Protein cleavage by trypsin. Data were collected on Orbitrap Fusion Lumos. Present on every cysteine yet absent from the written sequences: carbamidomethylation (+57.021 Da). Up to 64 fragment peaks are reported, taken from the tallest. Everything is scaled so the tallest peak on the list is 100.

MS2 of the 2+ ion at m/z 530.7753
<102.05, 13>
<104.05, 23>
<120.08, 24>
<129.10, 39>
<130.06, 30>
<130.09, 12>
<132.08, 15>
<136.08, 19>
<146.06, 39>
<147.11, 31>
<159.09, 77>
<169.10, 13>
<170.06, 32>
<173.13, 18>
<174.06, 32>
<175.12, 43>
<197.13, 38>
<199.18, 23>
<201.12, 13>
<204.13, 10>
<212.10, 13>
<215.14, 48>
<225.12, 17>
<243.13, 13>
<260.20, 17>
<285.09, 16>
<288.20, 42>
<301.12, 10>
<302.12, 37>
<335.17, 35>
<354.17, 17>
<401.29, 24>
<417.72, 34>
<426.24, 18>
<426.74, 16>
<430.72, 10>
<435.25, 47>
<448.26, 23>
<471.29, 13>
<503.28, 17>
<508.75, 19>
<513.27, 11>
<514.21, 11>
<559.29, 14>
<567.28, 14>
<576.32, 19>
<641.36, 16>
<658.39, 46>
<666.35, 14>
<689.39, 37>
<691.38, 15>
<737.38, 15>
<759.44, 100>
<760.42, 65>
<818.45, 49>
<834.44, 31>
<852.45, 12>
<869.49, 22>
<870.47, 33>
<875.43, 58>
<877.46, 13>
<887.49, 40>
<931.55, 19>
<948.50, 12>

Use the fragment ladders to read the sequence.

A precursor at m/z 530.7753 with charge 2+ means a neutral mass of 1059.536 Da.

With water plus a proton (19.018) as the starting point, the y ladder from the C-terminus reads:
y1 175.12: +156.10 = R
y2 288.20: +113.08 = L/I
y3 401.29: +113.09 = L/I
y5 658.39: +257.10 = a gap that could be A + W, or C(+57.02) + P, or E + Q
y6 759.44: +101.05 = T
y7 887.49: +128.05 = Q
Remainder from the last y ion to MH+: 173.05 = M with the terminal +42.01

b fragments, read from the N-terminus, starting with one proton (1.007):
b1 174.06: +173.05 = M with the terminal +42.01
b2 302.12: +128.06 = Q

Together the steps give [Acetyl]-MQT<gap 257.10>LLR, with each open stretch written as its mass. Any L could be I.

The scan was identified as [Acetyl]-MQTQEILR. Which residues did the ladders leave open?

257.10 Da is QE, whose residues add up to 257.101.
Calculated mass 1059.538 Da; observed 1059.536 Da.

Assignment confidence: confident
Marked peaks: 175.12 y1, 288.20 y2, 401.29 y3, 658.39 y5, 759.44 y6, 887.49 y7, 174.06 b1, 302.12 b2, 641.36 y5-NH3, 869.49 y7-H2O, 870.47 y7-NH3, 435.25 y7-H2O^2+, 285.09 b2-NH3, 146.06 a1, 102.05 E immonium, 104.05 M immonium